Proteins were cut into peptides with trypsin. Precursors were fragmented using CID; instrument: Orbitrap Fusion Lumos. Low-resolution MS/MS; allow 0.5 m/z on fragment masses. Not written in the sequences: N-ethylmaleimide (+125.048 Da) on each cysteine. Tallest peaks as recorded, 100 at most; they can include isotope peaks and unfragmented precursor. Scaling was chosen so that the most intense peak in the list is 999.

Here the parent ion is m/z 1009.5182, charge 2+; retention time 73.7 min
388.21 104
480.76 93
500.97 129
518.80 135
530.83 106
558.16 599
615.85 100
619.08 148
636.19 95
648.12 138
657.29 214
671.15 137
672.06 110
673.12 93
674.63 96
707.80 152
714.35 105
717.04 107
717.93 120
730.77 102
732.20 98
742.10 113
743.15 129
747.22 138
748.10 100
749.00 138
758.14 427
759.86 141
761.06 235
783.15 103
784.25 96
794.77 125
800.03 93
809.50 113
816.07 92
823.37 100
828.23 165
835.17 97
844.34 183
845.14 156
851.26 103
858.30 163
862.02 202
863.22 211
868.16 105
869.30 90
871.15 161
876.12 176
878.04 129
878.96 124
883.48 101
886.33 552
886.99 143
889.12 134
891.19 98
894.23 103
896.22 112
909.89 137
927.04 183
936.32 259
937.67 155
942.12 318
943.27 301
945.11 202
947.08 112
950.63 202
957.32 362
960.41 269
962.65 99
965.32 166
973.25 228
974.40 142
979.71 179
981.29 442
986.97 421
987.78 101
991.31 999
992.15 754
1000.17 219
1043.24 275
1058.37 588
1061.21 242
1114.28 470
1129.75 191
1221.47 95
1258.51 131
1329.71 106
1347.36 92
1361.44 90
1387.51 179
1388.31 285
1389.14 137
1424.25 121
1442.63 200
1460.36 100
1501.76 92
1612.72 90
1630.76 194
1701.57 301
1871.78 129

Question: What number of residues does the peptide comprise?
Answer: Peptide length = 20 residues.

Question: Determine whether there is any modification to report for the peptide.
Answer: Modifications to report: none.

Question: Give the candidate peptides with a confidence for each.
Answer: TVTEEEAEATAQTVGLAAVK
Reliability: 99%

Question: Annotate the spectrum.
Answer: 500.97 y5; 558.16 y6; 657.29 y7; 671.15 b6-H2O; 732.20 a7; 742.10 b7-H2O; 758.14 y8; 871.15 b8-H2O; 886.33 y9; 889.12 b8; 942.12 b9-H2O; 957.32 y10; 1000.17 p-H2O^2; 1043.24 b10-H2O; 1058.37 y11; 1061.21 b10; 1114.28 b11-H2O; 1258.51 y13; 1361.44 b13; 1460.36 b14; 1701.57 b17; 1871.78 b19

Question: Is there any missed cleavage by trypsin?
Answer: No missed sites.